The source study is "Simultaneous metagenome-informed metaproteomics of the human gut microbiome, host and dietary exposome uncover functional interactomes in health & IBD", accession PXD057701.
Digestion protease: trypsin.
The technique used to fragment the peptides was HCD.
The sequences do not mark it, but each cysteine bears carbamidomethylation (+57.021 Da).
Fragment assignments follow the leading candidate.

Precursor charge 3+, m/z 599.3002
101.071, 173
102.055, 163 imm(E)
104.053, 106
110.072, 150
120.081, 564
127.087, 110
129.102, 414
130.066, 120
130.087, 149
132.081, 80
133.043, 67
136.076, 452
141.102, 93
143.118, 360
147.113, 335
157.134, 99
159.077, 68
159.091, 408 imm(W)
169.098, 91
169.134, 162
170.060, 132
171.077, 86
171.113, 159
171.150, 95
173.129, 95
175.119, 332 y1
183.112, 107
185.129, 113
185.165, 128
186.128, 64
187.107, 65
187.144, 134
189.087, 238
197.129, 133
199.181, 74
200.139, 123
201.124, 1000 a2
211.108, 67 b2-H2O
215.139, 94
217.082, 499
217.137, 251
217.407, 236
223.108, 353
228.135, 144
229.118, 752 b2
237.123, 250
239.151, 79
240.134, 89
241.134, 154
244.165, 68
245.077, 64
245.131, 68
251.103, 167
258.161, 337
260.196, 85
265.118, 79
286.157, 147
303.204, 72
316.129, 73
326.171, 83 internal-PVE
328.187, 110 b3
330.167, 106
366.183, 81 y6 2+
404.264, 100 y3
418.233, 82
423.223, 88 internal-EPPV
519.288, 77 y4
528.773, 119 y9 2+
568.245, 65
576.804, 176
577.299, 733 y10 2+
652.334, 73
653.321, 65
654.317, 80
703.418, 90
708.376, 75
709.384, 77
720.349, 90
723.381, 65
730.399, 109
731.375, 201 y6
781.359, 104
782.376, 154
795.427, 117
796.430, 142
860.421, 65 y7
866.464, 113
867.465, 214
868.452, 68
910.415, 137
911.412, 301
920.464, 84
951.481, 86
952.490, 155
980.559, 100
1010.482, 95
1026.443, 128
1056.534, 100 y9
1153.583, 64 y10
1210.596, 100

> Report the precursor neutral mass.
1794.879 Da, found by subtracting 1.00728 from the m/z and multiplying the difference by 3.

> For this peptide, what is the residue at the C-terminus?
Arginine (R)

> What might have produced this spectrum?
DIVWEPPVEPDN[Deamidated]TKR
Chance of being right: 0.98
Close rivals: none

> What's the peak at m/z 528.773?
The m/z 528.773 peak is y9 2+, meaning the last 9 residues (PVEPDNTKR), charge 2+.

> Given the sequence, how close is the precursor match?
With a calculated m/z of 599.3002, the error comes to 0.0 ppm.

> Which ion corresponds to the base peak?
m/z 201.124: a2, the first 2 residues (DI), charge 1+, minus CO.

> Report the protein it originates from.
Inter alpha-trypsin inhibitor, heavy chain 4 (Itih4, A6X935, Mus musculus), residues 893 to 907.